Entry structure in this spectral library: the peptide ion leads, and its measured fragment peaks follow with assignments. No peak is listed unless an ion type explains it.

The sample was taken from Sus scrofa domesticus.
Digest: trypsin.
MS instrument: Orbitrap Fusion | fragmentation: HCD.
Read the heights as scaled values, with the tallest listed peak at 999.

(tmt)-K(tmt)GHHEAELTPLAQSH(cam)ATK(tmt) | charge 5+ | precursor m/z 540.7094
101.07 58 Q immonium
102.06 166 E immonium
110.07 725 H immonium
183.15 269 internal PL-CO
201.09 68 internal EA
211.14 133 internal PL
230.17 730 cleaved tag
267.11 80 internal HE
282.18 73 internal PLA
294.22 59 b1(2+)
306.86 133 b4(3+)
349.87 449 b5(3+)
371.72 81 y4(2+)
373.55 325 b6(3+)
376.28 323 y1
391.26 834 b3(2+)
415.24 164 y5(2+)
416.57 268 b7(3+)
459.79 365 b4(2+)
470.26 180 y6-H2O(2+)
470.76 218 y6-NH3(2+)
477.32 274 y2
497.27 63 internal PLAQS
514.79 710 y7(2+)
524.31 480 b5(2+)
548.36 331 y3
559.83 292 b6(2+)
571.33 460 y8(2+)
615.35 59 b7-H2O(2+)
619.86 999 y9(2+)
624.35 582 b7(2+)
670.38 80 y10(2+)
680.89 63 b8(2+)
742.44 75 y4
781.51 71 b3
829.47 175 y5
957.53 55 y6
1028.57 82 y7
Match confidence: fairly high

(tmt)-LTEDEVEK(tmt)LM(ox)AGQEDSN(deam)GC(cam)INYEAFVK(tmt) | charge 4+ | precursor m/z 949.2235
120.08 117 F immonium
136.08 133 Y immonium
201.09 45 internal EA
228.13 36 internal IN
230.17 840 cleaved tag
250.12 44 internal NY-CO
278.11 46 internal NY
293.11 44 internal YE
315.26 112 a1
343.25 183 b1
376.28 999 y1
407.16 47 internal NYE
475.34 383 y2
487.31 35 internal EK(tmt)
622.41 381 y3
688.38 60 b4
693.45 345 y4
701.90 198 b8(2+)
758.44 200 b9(2+)
817.41 85 b5
822.49 261 y5
831.96 259 b10(2+)
867.48 129 b11(2+)
895.99 71 b12(2+)
960.02 79 b13(2+)
985.56 90 y6
1024.54 72 b14(2+)
1045.53 35 b7
1082.05 110 b15(2+)
1099.60 73 y7
1125.57 60 b16(2+)
1174.57 37 b17-NH3(2+)
1183.08 40 b17(2+)
1211.59 39 b18(2+)
Match confidence: fairly high